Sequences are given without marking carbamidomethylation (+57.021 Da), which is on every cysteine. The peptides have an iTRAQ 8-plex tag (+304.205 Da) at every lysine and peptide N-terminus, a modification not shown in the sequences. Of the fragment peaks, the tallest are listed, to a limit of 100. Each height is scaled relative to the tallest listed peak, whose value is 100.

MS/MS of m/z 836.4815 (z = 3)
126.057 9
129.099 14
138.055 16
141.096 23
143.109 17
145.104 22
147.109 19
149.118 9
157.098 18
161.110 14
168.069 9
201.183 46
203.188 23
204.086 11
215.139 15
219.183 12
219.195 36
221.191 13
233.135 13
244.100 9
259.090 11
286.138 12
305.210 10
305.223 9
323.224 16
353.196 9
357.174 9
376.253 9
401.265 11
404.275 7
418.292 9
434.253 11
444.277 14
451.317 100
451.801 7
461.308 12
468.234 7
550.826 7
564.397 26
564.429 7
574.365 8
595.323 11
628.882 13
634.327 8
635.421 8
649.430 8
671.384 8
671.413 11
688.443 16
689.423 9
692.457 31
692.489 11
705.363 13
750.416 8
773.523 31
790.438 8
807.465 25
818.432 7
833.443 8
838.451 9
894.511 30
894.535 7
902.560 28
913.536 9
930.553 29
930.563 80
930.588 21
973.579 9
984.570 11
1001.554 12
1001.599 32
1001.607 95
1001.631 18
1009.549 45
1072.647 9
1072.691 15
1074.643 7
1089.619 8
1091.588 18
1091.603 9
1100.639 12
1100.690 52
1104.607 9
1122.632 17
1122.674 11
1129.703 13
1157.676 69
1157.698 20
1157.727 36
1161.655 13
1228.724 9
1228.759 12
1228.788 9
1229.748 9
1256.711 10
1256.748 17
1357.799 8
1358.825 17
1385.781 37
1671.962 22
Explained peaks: 286.138 GVE internal, 305.210 whole tag, 357.174 NLE internal, 401.265 b4++, 451.317 y1, 461.308 b1, 564.397 y2, 628.882 b9++, 671.413 b3-NH3, 688.443 b3, 692.457 y4, 807.465 b12++, 894.511 y6, 913.536 b5-NH3, 930.563 b5, 984.570 b6-NH3, 1001.607 b6, 1009.549 y7, 1100.690 b7, 1104.607 y8-H2O, 1122.632 y8, 1129.703 a8, 1157.698 b8, 1228.759 a9, 1256.748 b9, 1385.781 b10
Putative peptide: RLNLEAVGVELDSN[Deamidated]GAIK, probability 0.98
PTMs: deamidation on N14
Molecular formula: C95[13C]14H187N29[15N]2O35
Theoretical neutral mass: 2506.4216 Da
Precursor error: +0.4 ppm
Order not fixed by the main ion series: L2-N3, S13-N14, G15-A16

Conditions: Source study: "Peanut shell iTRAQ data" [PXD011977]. Sample source (organism): Arachis hypogaea. Conditions of this sample: run type: fraction series; material: shell; extract: high-pH reversed-phase peptide fraction; itraq channels: mixed treatment conditions. Protease: trypsin. Tandem mass spectra were obtained on TripleTOF 5600.